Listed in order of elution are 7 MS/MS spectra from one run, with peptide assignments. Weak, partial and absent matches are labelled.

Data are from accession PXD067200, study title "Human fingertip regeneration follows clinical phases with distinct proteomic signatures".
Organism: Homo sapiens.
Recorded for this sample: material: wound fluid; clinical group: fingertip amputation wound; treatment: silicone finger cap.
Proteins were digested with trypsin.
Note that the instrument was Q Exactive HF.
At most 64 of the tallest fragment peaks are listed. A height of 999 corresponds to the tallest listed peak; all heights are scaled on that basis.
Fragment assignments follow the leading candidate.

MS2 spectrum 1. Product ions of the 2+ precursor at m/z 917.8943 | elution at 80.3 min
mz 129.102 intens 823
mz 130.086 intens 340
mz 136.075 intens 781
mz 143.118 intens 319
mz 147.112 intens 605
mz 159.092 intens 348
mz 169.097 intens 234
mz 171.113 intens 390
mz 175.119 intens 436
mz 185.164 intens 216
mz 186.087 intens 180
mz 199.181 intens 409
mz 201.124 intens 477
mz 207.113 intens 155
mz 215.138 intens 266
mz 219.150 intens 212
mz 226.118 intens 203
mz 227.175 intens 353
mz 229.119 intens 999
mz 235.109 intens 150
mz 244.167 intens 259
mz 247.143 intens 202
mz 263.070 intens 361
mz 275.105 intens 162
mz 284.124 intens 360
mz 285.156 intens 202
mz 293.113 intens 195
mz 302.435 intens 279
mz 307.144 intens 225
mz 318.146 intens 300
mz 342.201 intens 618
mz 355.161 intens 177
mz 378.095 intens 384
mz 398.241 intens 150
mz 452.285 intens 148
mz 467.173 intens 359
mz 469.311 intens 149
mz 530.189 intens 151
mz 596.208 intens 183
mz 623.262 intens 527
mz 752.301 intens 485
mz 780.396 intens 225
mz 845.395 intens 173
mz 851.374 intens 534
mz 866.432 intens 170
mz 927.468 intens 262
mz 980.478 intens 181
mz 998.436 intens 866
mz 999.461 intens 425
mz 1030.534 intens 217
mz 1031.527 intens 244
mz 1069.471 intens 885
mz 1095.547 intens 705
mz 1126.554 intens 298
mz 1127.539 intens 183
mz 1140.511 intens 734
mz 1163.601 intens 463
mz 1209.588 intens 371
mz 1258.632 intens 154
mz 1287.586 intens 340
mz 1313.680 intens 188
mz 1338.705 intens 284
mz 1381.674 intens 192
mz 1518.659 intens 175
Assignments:
- 147.112: y1
- 307.144: y2
- 467.173: y3
- 623.262: y4
- 752.301: y5
- 851.374: y6
- 998.436: y7
- 1069.471: y8
- 1140.511: y9
- 1287.586: y10
- 171.113: b2
- 318.146: b3
- 129.102: y1-H2O
- 130.086: y1-NH3
- 530.189: b5-H2O
- 143.118: a2
- 378.095: int M(ox)DD
Suggested sequence: AVM(ox)DDFAAFVEK(fo)C(cam)C(cam)K
Est. probability: 90%
Alternative assignments: none

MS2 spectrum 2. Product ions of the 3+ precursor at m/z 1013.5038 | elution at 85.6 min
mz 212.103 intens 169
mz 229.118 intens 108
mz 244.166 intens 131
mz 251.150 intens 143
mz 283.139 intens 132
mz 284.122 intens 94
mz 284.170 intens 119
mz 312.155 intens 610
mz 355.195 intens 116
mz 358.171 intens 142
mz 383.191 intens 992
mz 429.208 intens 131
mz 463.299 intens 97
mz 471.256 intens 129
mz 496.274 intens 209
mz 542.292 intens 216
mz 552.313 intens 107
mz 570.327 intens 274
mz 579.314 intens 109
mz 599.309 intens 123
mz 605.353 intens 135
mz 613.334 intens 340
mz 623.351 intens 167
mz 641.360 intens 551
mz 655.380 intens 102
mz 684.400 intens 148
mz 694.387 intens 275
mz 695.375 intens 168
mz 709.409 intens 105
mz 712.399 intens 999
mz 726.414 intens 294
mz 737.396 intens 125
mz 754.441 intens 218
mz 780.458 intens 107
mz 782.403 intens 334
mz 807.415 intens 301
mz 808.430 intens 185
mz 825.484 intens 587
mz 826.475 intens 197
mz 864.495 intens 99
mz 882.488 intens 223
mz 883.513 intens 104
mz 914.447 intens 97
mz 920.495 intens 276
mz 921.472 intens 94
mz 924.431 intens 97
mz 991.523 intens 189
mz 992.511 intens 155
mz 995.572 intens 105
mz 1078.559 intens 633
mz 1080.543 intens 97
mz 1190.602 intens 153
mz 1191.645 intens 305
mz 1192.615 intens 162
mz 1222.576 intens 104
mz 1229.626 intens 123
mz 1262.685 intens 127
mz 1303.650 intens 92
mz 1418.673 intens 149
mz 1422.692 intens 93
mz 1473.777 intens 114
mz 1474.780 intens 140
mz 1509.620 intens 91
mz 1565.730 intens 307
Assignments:
- 284.170: y2
- 605.353: y5
- 807.415: y7
- 920.495: y8
- 991.523: y9
- 1078.559: y10
- 1191.645: y11
- 1262.685: y12
- 1473.777: y14
- 737.396: y14++
- 312.155: b3
- 383.191: b4
- 496.274: b5
- 782.403: b8
- 1303.650: b13
- 1418.673: b14
- 1565.730: b15
- 924.431: b18++
- 579.314: b6-H2O
- 355.195: a4
- 283.139: int PNA
- 1474.780: y14 M+1
Suggested sequence: (+26)-VADALTNAVAHVDDM(ox)PNALSALSDLHAHK
Est. probability: 85%
Alternative assignments: other (15%)

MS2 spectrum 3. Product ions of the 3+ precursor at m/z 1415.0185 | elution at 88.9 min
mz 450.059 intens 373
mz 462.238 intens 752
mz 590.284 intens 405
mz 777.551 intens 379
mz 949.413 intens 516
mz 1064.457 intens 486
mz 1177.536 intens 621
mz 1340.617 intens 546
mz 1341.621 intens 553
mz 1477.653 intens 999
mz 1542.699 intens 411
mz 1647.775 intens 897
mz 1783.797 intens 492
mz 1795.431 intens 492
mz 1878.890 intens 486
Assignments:
- 462.238: y3
- 590.284: y4
- 949.413: y7
- 1064.457: y8
- 1177.536: y9
- 1340.617: y10
- 1477.653: y11
- 1647.775: y13
- 1878.890: b17-NH3
- 1341.621: y10 M+1
Suggested sequence: LKHLIVTPSGC(cam)GEQN(deam)M(ox)IGMTPTVIAVHYLDETEQWEK as its M+1 isotope
Est. probability: 30%
Alternative assignments: LKHLIVTPSGC(cam)GEQNMIGM(ox)TPTVIAVHYLDETEQWEK as its M+2 isotope (10%); LKHLIVTPSGC(cam)GEQNM(ox)IGMTPTVIAVHYLDETEQWEK as its M+2 isotope (10%); LKHLIVTPSGC(cam)GEQ(deam)NM(ox)IGMTPTVIAVHYLDETEQWEK as its M+1 isotope (5%); other (45%)

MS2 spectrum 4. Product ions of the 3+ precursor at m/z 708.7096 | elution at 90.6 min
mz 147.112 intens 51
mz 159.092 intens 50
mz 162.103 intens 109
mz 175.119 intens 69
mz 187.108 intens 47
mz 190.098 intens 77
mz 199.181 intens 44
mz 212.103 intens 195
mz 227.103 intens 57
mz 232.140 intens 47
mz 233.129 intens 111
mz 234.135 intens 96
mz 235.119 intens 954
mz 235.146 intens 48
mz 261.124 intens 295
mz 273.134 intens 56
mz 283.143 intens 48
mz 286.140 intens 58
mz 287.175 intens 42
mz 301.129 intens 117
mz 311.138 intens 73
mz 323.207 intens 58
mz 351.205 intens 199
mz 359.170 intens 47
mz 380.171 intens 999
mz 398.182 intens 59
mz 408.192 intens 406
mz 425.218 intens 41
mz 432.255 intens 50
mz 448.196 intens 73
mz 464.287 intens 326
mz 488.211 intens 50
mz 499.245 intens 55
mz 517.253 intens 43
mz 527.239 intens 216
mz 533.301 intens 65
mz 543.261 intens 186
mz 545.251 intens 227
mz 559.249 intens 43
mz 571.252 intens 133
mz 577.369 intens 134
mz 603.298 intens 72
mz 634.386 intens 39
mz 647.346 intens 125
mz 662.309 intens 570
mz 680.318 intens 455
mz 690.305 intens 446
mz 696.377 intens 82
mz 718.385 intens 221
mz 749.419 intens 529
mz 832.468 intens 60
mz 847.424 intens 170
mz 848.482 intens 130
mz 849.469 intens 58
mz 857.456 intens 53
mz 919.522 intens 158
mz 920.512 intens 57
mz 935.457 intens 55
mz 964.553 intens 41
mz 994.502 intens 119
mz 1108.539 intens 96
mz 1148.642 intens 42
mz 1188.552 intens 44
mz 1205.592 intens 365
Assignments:
- 175.119: y1
- 232.140: y2
- 432.255: y4
- 533.301: y5
- 647.346: y6
- 718.385: y7
- 847.424: y8
- 994.502: y9
- 1108.539: y10
- 1205.592: y11
- 603.298: y11++
- 351.205: b4
- 464.287: b5
- 577.369: b6
- 634.386: b7
- 749.419: b8
- 848.482: b9
- 919.522: b10
- 1188.552: y11-NH3
- 323.207: a4
- 286.140: int LGD
- 359.170: int PNF
- 488.211: int PNFE
- 559.249: int PNFEA
Suggested sequence: (+26)-PGGLLLGDVAPNFEANTTVGR
Est. probability: 45%
Alternative assignments: other (55%)

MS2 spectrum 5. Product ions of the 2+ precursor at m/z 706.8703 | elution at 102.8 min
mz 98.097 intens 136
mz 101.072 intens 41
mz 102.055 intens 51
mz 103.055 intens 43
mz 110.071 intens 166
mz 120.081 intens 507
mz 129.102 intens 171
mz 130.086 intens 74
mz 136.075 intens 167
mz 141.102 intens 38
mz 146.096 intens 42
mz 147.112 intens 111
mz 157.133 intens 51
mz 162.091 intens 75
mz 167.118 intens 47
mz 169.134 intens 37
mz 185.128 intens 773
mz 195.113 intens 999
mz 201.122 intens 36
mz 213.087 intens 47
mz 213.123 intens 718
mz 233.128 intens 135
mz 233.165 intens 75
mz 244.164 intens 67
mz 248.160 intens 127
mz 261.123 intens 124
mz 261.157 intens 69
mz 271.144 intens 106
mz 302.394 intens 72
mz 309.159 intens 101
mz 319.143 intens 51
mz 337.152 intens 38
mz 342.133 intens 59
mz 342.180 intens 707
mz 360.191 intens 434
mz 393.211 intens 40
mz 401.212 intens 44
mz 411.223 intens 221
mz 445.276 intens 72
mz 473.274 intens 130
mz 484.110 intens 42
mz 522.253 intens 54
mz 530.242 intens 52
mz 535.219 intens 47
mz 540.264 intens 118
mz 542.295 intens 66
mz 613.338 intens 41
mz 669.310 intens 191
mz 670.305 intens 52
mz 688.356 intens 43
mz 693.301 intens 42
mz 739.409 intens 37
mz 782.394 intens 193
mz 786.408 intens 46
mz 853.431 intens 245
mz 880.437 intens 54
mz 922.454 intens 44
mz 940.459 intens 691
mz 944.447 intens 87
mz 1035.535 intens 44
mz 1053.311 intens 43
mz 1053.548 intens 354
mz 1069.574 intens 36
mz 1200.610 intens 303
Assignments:
- 147.112: y1
- 248.160: y2
- 411.223: y3
- 540.264: y4
- 669.310: y5
- 782.394: y6
- 853.431: y7
- 940.459: y8
- 1053.548: y9
- 1200.610: y10
- 213.123: b2
- 360.191: b3
- 473.274: b4
- 129.102: y1-H2O
- 130.086: y1-NH3
- 393.211: y3-H2O
- 522.253: y4-H2O
- 922.454: y8-H2O
- 1035.535: y9-H2O
- 195.113: b2-H2O
- 342.180: b3-H2O
- 542.295: b5-H2O
- 613.338: b6-H2O
- 98.097: a1
- 185.128: a2
- 445.276: a4
- 201.122: int LS
- 102.055: Imm-E
- 120.081: Imm-F
- 136.075: Imm-Y
Suggested sequence: (+26)-VSFLSALEEYTK
Est. probability: 90%
Alternative assignments: none

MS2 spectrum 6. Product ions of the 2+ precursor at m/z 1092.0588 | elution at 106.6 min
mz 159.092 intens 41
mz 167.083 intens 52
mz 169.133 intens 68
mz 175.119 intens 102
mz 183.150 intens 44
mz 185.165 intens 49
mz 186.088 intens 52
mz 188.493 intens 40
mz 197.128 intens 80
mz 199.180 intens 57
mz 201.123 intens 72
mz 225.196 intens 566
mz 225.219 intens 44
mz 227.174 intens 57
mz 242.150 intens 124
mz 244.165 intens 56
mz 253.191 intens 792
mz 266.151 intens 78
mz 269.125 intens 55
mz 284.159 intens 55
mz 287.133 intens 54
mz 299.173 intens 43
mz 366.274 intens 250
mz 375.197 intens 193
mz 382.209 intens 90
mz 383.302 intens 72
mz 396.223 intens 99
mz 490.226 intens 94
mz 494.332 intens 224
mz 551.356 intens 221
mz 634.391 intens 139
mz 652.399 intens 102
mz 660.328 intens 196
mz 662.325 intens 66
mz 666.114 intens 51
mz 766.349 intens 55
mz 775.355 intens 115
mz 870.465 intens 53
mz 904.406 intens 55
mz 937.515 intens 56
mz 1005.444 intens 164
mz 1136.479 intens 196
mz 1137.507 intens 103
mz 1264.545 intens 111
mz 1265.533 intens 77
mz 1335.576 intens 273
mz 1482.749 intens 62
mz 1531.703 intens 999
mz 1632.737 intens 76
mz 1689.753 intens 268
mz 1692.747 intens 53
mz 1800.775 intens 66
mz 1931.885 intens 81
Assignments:
- 175.119: y1
- 375.197: y3
- 490.226: y4
- 660.328: y6
- 775.355: y7
- 904.406: y8
- 1005.444: y9
- 1136.479: y10
- 1264.545: y11
- 1335.576: y12
- 1531.703: y14
- 766.349: y14++
- 1632.737: y15
- 1689.753: y16
- 253.191: b2
- 366.274: b3
- 494.332: b4
- 551.356: b5
- 652.399: b6
- 287.133: y2-NH3
- 1800.775: y17-NH3
- 634.391: b6-H2O
- 225.196: a2
- 169.133: int PV-CO
- 186.088: int QG
- 197.128: int PV
- 199.180: int LL-CO
- 227.174: int LL
- 242.150: int LQ
- 396.223: int PVAQ
Suggested sequence: (+26)-ILLQGTPVAQMTEDAVDAER
Est. probability: 85%
Alternative assignments: other (15%)

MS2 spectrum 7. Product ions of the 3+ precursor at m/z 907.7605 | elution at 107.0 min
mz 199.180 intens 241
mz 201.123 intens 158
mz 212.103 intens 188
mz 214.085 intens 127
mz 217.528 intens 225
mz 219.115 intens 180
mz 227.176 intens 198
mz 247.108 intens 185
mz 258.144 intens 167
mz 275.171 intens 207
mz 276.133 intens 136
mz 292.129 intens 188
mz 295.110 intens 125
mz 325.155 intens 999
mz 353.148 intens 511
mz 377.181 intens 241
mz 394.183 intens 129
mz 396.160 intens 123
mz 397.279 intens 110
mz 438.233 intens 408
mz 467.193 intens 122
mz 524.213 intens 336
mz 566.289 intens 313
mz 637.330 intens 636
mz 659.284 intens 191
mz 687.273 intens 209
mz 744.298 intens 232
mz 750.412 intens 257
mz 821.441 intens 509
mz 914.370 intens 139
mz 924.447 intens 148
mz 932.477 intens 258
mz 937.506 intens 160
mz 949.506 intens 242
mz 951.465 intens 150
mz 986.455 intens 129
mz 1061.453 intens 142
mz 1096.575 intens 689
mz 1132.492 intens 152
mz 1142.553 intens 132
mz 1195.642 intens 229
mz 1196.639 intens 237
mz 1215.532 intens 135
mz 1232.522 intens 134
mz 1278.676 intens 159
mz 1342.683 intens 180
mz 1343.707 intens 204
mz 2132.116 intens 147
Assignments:
- 275.171: y2
- 438.233: y3
- 566.289: y4
- 637.330: y5
- 750.412: y6
- 821.441: y7
- 949.506: y8
- 1096.575: y9
- 1195.642: y10
- 1342.683: y11
- 353.148: b2
- 467.193: b4
- 524.213: b5
- 687.273: b6
- 744.298: b7
- 1232.522: b12
- 258.144: y2-NH3
- 932.477: y8-NH3
- 1278.676: y11-CH4SO
- 914.370: b9-H2O
- 325.155: a2
- 659.284: a6
- 276.133: int FQ
- 292.129: int QY
- 295.110: int FM(ox)
- 396.160: int TFM(ox)
- 1196.639: y10 M+1
Suggested sequence: (+26)-YYGGGYGSTQATFM(ox)VFQALAQYQK
Est. probability: 90%
Alternative assignments: none